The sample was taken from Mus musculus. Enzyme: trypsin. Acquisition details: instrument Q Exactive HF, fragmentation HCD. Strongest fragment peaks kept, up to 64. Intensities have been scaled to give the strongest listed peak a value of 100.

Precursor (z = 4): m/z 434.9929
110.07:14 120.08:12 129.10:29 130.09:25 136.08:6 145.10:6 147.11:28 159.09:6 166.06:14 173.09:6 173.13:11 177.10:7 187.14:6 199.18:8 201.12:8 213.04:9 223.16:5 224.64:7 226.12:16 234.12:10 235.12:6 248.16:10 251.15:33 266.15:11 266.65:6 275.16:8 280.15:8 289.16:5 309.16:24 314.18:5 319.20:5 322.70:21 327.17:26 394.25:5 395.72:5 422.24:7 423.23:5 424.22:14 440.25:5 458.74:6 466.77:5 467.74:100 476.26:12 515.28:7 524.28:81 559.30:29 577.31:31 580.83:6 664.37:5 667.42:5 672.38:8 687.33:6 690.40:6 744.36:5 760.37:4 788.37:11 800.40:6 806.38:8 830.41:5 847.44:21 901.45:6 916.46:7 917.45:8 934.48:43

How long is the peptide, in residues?
15 amino acid residues.

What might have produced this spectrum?
IHPQTIISGWREATK (secure)

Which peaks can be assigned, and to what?
110.07 = immonium H | 129.10 = y1-H2O | 130.09 = y1-NH3 | 145.10 = internal AT-CO | 147.11 = y1 | 159.09 = immonium W | 173.09 = internal AT | 173.13 = internal IS-CO | 201.12 = internal IS | 223.16 = a2 | 226.12 = internal PQ | 235.12 = internal HP | 248.16 = y2 | 251.15 = b2 | 280.15 = b5-H2O^2+ | 289.16 = b5^2+ | 309.16 = internal PQT-H2O | 319.20 = y3 | 327.17 = internal PQT | 395.72 = y6^2+ | 424.22 = y7^2+ | 440.25 = internal PQTI | 458.74 = y8-H2O^2+ | 467.74 = y8^2+ | 476.26 = b4 | 515.28 = y9-H2O^2+ | 524.28 = y9^2+ | 559.30 = b5-H2O | 577.31 = b5 | 580.83 = y10^2+ | 672.38 = b6-H2O | 690.40 = b6 | 830.41 = y7-NH3 | 847.44 = y7 | 916.46 = y8-H2O | 917.45 = y8-NH3 | 934.48 = y8

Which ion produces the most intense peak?
What appears at m/z 467.74 is y8^2+, namely the last 8 residues (SGWREATK), charge 2+.

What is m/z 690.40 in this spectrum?
m/z 690.40 is b6: the first 6 residues (IHPQTI), charge 1+.

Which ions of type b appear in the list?
b2, b4, b5 and b6.